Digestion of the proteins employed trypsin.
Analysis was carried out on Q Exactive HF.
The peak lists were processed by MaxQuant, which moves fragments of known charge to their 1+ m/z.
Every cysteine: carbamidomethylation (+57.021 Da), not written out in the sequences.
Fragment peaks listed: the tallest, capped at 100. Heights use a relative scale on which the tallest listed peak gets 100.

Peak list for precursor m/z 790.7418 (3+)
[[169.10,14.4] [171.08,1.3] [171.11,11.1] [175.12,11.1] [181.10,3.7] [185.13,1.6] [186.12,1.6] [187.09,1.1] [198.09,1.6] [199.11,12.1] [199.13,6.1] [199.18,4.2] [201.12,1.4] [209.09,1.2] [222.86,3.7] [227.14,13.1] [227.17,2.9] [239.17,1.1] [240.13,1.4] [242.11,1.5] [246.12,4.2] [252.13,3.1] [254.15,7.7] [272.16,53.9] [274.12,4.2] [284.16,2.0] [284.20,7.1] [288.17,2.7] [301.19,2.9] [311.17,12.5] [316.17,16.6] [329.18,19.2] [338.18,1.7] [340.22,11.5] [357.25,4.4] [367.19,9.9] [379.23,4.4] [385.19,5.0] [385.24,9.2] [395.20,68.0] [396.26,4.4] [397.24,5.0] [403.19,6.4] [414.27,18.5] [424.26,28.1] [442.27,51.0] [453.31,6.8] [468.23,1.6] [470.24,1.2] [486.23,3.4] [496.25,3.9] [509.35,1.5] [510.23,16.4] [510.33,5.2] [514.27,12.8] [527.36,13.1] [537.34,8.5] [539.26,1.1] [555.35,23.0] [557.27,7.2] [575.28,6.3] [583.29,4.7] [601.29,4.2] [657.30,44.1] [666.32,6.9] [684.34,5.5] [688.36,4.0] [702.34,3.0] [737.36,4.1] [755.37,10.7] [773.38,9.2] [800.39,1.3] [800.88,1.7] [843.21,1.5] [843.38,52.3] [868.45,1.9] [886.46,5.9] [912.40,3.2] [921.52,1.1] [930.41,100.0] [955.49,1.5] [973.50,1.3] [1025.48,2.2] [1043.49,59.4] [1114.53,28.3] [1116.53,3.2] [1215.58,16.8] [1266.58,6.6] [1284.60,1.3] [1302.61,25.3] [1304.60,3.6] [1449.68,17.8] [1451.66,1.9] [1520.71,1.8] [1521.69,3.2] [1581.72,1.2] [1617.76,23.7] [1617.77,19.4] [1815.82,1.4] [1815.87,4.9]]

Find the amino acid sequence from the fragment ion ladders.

The precursor's neutral mass is 2369.204 Da, given m/z 790.7418 and charge 3+.

y fragments, read from the C-terminus, starting with one water and one proton (19.018):
y1 175.12: +156.10 = R
y2 338.18: +163.06 = Y
y3 395.20: +57.02 = G
y4 510.23: +115.03 = D
y5 657.30: +147.07 = F
y6 843.38: +186.08 = W
y7 930.41: +87.03 = S
y8 1043.49: +113.08 = L/I
y9 1114.53: +71.04 = A
y10 1215.58: +101.05 = T
y11 1302.61: +87.03 = S
y12 1449.68: +147.07 = F
y13 1520.71: +71.03 = A
y14 1617.77: +97.06 = P
y16 1815.87: +198.10 = a gap (could be P + T, in either order)
Last y ion to whole peptide (MH+): 554.34 = a stretch of undetermined residues

The b series goes from the N-terminus, and its starting value is a proton (1.007):
b ion 272.16: +271.15 = a stretch of undetermined residues
b ion 385.24: +113.08 = L/I
b ion 442.27: +57.03 = G
b ion 555.35: +113.08 = L/I

Partial sequence: <gap 271.15>LGL<gap 198.10>PAFSTALSWFDGYR. I and L are not distinguished.

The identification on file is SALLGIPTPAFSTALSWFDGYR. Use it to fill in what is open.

271.15 = SAL (calculated 271.153)
198.10 = PT (calculated 198.100)
The peptide's calculated mass is 2369.206 Da.

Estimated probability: 99%
Matched peaks:
| m/z | ion |
|---|---|
| 175.12 | y1 |
| 338.18 | y2 |
| 395.20 | y3 |
| 510.23 | y4 |
| 657.30 | y5 |
| 843.38 | y6 |
| 930.41 | y7 |
| 1043.49 | y8 |
| 1114.53 | y9 |
| 1215.58 | y10 |
| 1302.61 | y11 |
| 1449.68 | y12 |
| 1520.71 | y13 |
| 1617.77 | y14 |
| 1815.87 | y16 |
| 272.16 | b3 |
| 385.24 | b4 |
| 442.27 | b5 |
| 555.35 | b6 |
| 912.40 | y7-H2O |
| 1025.48 | y8-H2O |
| 1284.60 | y11-H2O |
| 800.39 | y14-H2O(2+) |
| 800.88 | y14-NH3(2+) |
| 254.15 | b3-H2O |
| 424.26 | b5-H2O |
| 537.34 | b6-H2O |
| 357.25 | a4 |
| 414.27 | a5 |
| 527.36 | a6 |
| 169.10 | int(PA) |
| 171.11 | int(LG) |
| 181.10 | int(PT-H2O) |
| 185.13 | int(AL) |
| 199.11 | int(PT) |
| 199.18 | int(LL-CO) |
| 201.12 | int(LS) |
| 227.17 | int(LL) |
| 246.12 | int(SW-CO) |
| 274.12 | int(SW) |
| 284.20 | int(LLG) |
| 316.17 | int(PAF) |
| 403.19 | int(PAFS) |
| 514.27 | int(PTPAF) |
| 575.28 | int(PAFSTA) |
| 601.29 | int(PTPAFS) |